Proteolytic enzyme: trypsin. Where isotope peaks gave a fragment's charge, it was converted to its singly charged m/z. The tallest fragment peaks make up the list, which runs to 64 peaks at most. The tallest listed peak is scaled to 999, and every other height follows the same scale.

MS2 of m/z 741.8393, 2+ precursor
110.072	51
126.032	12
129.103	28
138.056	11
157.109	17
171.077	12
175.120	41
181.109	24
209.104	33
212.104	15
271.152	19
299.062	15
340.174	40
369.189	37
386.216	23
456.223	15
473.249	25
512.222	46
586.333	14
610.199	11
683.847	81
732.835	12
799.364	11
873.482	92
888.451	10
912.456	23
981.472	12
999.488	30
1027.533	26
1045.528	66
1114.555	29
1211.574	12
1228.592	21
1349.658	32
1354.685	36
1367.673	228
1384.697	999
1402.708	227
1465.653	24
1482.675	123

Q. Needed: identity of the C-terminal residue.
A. Arginine [R].

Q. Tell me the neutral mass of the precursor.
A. Computed: 1481.664 Da. Method: (m/z − 1.00728) × 2.

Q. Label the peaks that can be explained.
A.
175.12 → y1
386.22 → y3
473.25 → y4
586.33 → y5
873.48 → y8
1045.53 → y10
271.15 → b2
610.20 → b5
157.11 → y1-H2O
369.19 → y3-NH3
456.22 → y4-NH3
1114.56 → y11-H3PO4
1228.59 → y12-H3PO4
340.17 → b3-H3PO4
512.22 → b5-H3PO4
912.46 → b9-H3PO4
999.49 → b10-H3PO4
732.84 → prec-H2O(2+)
1482.68 → prec

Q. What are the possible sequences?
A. RNS[+79.9663]GDSSILSPNR - 0.99

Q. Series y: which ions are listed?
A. y1, y3, y4, y5, y8 and y10.

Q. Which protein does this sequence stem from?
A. Uncharacterized protein (A0A913XMB0), residues 214 to 226.

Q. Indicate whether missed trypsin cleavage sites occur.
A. The count is 1, after R1.